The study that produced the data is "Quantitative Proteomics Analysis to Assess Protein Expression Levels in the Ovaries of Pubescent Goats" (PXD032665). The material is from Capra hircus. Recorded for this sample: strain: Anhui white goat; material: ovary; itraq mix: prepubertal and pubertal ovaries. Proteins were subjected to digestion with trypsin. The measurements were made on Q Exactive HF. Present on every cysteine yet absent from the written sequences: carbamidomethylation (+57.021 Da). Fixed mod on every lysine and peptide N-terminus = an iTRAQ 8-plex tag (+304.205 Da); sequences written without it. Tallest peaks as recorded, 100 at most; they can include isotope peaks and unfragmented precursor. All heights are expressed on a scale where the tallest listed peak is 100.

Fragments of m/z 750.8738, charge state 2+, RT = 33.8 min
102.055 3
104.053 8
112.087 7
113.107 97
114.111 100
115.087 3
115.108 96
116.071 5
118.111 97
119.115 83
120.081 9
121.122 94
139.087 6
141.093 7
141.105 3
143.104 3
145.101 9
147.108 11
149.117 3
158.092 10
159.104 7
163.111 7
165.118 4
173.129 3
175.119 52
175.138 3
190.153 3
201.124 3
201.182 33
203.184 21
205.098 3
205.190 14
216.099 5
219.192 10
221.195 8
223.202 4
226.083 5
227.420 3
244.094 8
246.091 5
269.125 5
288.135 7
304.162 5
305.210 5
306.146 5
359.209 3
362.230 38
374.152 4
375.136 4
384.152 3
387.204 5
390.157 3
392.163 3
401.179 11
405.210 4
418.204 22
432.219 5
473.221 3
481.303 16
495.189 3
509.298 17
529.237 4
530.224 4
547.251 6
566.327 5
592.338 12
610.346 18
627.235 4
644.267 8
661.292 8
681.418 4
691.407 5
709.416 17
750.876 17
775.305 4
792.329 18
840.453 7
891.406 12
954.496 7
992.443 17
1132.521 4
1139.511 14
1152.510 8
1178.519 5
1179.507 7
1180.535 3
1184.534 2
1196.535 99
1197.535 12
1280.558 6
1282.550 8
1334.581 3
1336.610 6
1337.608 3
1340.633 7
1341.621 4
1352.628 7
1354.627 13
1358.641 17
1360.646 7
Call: GFTVMNENER (very high, 99%)
Modified residues: only the fixed ones; Monoisotopic mass: 1499.7345 Da; Precursor error: -1.0 ppm; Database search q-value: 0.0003; Protein: choline-phosphate cytidylyltransferase (PCYT1A, A0A452F7J3); Protein positions: 123-132; Protein's organism: Capra hircus; Neutral mass: 1499.733 Da
Assignments:
- y1, 175.12
- y2, 304.16
- y3, 418.20
- y4, 547.25
- y5, 661.29
- y6, 792.33
- y7, 891.41
- y8, 992.44
- y9, 1139.51
- b1, 362.23
- b2, 509.30
- b3, 610.35
- b4, 709.42
- b5, 840.45
- b6, 954.50
- y1-NH3, 158.09
- y3-NH3, 401.18
- y4-H2O, 529.24
- y4-NH3, 530.22
- y5-NH3, 644.27
- y6-NH3, 775.31
- b3-H2O, 592.34
- b4-H2O, 691.41
- b8-NH3, 1180.54
- a2, 481.30
- a4, 681.42
- p++, 750.88
- TV-CO internal, 173.13
- TV internal, 201.12
- NE-CO internal, 216.10
- NE-H2O internal, 226.08
- NE internal, 244.09
- MN internal, 246.09
- MNE internal, 375.14
- immonium E, 102.06
- immonium M, 104.05
- immonium R-NH3, 112.09
- intact tag, 305.21
- reporter ion, 113.11
- reporter ion, 114.11
- reporter ion, 115.11
- reporter ion, 118.11
- reporter ion, 119.12
- reporter ion, 121.12